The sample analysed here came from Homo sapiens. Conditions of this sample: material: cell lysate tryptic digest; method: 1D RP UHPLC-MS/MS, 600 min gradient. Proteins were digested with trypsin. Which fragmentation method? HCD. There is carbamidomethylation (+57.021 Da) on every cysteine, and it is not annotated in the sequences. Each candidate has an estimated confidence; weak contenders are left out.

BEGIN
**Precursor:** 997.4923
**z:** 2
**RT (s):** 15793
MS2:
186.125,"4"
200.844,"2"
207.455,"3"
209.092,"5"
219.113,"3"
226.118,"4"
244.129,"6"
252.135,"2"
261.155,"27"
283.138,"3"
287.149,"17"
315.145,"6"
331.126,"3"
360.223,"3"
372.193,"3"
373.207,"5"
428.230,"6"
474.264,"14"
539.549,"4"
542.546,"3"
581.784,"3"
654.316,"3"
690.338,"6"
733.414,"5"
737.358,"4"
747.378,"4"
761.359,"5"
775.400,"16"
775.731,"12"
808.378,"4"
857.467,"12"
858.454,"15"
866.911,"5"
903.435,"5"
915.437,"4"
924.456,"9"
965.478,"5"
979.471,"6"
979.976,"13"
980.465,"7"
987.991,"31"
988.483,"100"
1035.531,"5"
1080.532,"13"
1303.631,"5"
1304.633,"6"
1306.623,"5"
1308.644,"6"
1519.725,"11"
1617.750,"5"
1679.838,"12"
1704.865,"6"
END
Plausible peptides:
* QWLQEIDRYASENVNK isolated at M+1, probability 85%
* another sequence or form, probability 15%
Modifications: none; Molecular formula: C87H133N25O29; Calculated mass: 1991.9701 Da; Bond coverage: 9 of 15; Precursor neutral mass: 1992.970 Da (M+1 peak)
Fragment assignments:
m/z 244.129: y2-17
m/z 261.155: y2
m/z 287.149: a2
m/z 315.145: b2
m/z 331.126: internal SEN
m/z 360.223: y3
m/z 428.230: b3
m/z 474.264: y4
m/z 690.338: y6
m/z 808.378: b13-18(2+)
m/z 866.911: b14(2+)
m/z 915.437: b15-17(2+)
m/z 924.456: y8
m/z 987.991: precursor-18(2+)
m/z 988.483: precursor-17(2+)
m/z 1080.532: y9
m/z 1303.631: b10
m/z 1304.633: b10 13C
m/z 1308.644: y11
m/z 1519.725: b12